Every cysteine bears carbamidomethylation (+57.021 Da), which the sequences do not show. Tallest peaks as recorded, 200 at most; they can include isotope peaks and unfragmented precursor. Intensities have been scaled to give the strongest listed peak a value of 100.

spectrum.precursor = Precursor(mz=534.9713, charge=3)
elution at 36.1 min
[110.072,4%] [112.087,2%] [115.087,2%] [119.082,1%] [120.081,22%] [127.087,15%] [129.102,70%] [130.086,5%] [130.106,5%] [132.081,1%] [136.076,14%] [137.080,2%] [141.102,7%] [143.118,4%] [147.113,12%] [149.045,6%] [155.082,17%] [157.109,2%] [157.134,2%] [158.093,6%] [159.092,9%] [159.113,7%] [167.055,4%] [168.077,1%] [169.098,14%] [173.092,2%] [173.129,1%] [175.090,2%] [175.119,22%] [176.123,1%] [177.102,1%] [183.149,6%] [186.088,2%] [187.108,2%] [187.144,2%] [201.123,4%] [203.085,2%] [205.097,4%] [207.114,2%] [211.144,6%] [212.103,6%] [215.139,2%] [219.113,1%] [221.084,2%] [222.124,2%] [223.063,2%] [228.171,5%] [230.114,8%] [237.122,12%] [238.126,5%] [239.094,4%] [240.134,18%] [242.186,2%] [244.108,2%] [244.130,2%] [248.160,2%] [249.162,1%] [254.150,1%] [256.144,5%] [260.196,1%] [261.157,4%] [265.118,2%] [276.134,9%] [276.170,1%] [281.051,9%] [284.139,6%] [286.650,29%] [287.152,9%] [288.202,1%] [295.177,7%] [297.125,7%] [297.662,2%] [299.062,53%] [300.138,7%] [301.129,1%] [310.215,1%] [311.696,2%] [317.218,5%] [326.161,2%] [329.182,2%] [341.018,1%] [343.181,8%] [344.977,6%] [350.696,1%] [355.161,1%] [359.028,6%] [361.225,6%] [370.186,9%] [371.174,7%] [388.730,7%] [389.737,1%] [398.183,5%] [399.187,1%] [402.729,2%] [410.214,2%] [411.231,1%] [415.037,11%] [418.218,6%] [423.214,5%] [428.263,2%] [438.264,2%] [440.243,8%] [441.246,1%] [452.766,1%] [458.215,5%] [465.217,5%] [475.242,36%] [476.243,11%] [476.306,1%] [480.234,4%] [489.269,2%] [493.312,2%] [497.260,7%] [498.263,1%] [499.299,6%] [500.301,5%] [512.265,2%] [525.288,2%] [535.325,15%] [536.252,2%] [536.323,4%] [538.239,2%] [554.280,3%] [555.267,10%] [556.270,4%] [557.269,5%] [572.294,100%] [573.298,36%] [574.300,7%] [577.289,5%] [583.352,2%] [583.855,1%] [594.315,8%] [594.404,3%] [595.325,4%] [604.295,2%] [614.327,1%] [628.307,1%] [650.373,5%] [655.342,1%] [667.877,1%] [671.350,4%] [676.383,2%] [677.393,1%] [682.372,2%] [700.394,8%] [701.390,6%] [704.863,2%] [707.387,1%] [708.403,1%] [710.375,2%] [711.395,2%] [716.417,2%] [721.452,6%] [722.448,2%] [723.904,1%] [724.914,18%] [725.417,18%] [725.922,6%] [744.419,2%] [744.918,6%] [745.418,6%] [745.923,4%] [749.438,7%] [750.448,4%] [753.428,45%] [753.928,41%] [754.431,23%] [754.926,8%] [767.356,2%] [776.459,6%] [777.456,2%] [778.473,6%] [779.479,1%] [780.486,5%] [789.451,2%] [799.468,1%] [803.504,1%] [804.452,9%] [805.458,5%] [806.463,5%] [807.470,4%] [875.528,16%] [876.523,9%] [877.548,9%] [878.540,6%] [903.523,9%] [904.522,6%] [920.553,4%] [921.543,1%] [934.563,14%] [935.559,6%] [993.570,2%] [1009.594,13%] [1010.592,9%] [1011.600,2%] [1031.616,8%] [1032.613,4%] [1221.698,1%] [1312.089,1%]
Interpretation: PGPWRPLVKPGGWR
Match probability: 0.90
Molecular formula: C77H115N23O15; Calculated mass: 1601.8943 Da; Precursor error: -1.4 ppm; Explained intensity: 52%; Observed mass: 1601.892 Da; Order not shown by the fragments: P3-W4, P6-L7, G12-W13
Identified fragments:
- 112.087: immonium R-NH3
- 127.087: a2
- 155.082: b2
- 157.109: y1-H2O
- 158.093: y1-NH3
- 159.092: immonium W
- 175.119: y1
- 176.123: y1 iso1
- 183.149: internal-PL-CO
- 211.144: internal-PL
- 212.103: internal-PGG
- 228.171: internal-VK
- 244.108: internal-GW
- 256.144: internal-PW-CO
- 284.139: internal-PW
- 286.650: y5++
- 287.152: y5++ iso1
- 297.662: b5++
- 301.129: internal-GGW
- 310.215: internal-PLV
- 350.696: y6++
- 398.183: internal-PGGW
- 399.187: internal-PGGW iso1
- 402.729: b7++
- 418.218: y3
- 440.243: internal-PWR
- 441.246: internal-PWR iso1
- 458.215: y4-NH3
- 475.242: y4
- 476.243: y4 iso1
- 497.260: internal-GPWR
- 498.263: internal-GPWR iso1
- 555.267: y5-NH3
- 556.270: y5-NH3 iso1
- 572.294: y5
- 573.298: y5 iso1
- 574.300: y5 iso2
- 577.289: b5-NH3
- 583.352: y10++
- 583.855: y10++ iso1
- 594.315: b5
- 650.373: internal-PWRPL
- 667.877: y11-NH3++
- 700.394: y6
- 724.914: y12++
- 725.417: y12++ iso1
- 725.922: y12++ iso2
- 744.918: y13-NH3++
- 745.418: y13-NH3++ iso1
- 745.923: y13-NH3++ iso2
- 753.428: y13++
- 753.928: y13++ iso1
- 754.431: y13++ iso2
- 754.926: y13++ iso3
- 776.459: a7
- 777.456: a7 iso1
- 804.452: b7
- 805.458: b7 iso1
- 806.463: b7 iso2
- 807.470: b7 iso3
- 875.528: a8
- 903.523: b8
- 904.522: b8 iso1
- 1009.594: y9
- 1010.592: y9 iso1
- 1011.600: y9 iso2
- 1031.616: b9
- 1032.613: b9 iso1

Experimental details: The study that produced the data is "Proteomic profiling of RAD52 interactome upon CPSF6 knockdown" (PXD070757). The material is from Homo sapiens. Protease used: trypsin. Peptides were fragmented with HCD and the spectra were recorded on Q Exactive.